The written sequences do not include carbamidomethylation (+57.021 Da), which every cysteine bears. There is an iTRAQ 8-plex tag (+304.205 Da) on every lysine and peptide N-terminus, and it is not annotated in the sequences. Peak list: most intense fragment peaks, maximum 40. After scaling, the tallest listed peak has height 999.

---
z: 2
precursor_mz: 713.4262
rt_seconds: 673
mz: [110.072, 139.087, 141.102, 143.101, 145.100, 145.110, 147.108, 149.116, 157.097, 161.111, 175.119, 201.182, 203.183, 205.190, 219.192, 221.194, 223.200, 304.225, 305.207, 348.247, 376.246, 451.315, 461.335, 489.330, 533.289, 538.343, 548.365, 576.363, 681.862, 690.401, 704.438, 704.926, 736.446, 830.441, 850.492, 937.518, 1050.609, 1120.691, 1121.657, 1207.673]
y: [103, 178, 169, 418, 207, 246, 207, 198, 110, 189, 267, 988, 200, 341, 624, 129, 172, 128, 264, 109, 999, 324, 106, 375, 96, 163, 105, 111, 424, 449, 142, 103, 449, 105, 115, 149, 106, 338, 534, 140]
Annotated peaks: y1+ +K 451.32; y2+ +S 538.34; y4+ +PT 736.45; y5+ +N 850.49; y6+ +S 937.52; y7+ +L 1050.61; b1+ +A 376.25; b2+ +L 489.33; b3+ +S 576.36; b4+ +N 690.40; a1+ 348.25; a2+ 461.34; a3+ 548.37; parent-NH3++ 704.93
What it could be:
1. ALSNPTSK | 99%
Formula: C48[13C]14H108N16[15N]2O19
Theoretical neutral mass: 1424.8449 Da
Explained intensity: 35%
Cleavages seen: 6 of 7
Measured neutral mass: 1424.838 Da
Peptide ends: one end was not made by the enzyme

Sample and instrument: The analysed material came from Ctenopharyngodon idella. Protein extraction, trypsin digestion, iTRAQ 8-plex labelling (119, 121), strong cation exchange fractionation into 12 fractions, C18 desalting, nano-LC-MS/MS. The proteins were cleaved with trypsin. MS/MS acquired on Q Exactive.